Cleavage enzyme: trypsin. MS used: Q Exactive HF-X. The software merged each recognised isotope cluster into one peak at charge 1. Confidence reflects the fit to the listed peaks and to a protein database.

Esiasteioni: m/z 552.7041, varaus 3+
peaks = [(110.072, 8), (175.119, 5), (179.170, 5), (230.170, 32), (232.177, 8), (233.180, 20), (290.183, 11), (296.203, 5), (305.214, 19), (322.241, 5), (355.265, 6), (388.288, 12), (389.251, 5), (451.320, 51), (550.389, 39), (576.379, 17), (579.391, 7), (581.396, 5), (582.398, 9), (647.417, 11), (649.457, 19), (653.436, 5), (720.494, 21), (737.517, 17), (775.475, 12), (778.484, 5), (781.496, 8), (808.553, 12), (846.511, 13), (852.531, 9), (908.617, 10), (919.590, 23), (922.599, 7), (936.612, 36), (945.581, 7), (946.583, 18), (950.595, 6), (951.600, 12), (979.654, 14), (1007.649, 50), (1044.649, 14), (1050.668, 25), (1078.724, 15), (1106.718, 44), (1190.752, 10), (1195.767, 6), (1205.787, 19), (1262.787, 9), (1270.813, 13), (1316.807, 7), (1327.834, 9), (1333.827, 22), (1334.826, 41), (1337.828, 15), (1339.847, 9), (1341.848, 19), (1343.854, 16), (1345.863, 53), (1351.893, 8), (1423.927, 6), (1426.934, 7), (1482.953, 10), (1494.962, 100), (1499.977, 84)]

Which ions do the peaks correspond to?
451.320 [y1], 550.389 [y2], 649.457 [y3], 720.494 [y4], 919.590 [y6], 737.517 [b1], 808.553 [b2], 936.612 [b3], 1007.649 [b4], 1106.718 [b5], 1205.787 [b6], 908.617 [a3], 979.654 [a4], 1078.724 [a5], 305.214 [intact tag]

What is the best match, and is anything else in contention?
{"[+304.2071]-K[+304.2071]AQAVVK[+304.2071]": "99%"}

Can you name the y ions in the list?
y1, y2, y3, y4 and y6.

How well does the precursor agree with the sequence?
Error -0.7 ppm vs. calculated m/z 552.7045.